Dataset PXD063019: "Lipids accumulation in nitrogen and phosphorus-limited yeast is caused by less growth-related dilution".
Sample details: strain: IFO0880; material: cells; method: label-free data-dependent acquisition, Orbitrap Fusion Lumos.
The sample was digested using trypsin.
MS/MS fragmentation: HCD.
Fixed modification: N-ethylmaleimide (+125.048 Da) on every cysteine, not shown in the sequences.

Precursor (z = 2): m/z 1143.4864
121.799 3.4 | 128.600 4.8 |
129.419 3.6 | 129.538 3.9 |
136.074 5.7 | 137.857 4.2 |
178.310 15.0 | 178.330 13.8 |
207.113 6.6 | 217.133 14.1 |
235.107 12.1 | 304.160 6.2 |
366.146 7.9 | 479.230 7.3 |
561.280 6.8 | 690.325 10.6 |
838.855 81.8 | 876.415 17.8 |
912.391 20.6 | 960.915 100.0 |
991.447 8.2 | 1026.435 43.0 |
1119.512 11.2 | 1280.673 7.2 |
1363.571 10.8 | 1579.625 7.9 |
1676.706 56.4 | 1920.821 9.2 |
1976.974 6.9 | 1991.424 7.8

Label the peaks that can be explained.
ion	m/z
y2 +ER	304.160
y4 +AW	561.280
y5 +E	690.325
y7 +SV	876.415
y8 +D	991.447
y9 +Q	1119.512
y11 +DE	1363.571
y13 +SE	1579.625
y14 +P	1676.706
y14^2	838.855
y15^2 +F	912.391
y16 +P	1920.821
y16^2	960.915
y17^2 +M	1026.435
b2 +YA	235.107
b3 +M	366.146
a2	207.113
immonium Y	136.074

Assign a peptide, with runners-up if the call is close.
YAMPFPSEDEQDSVEAWER - 0.99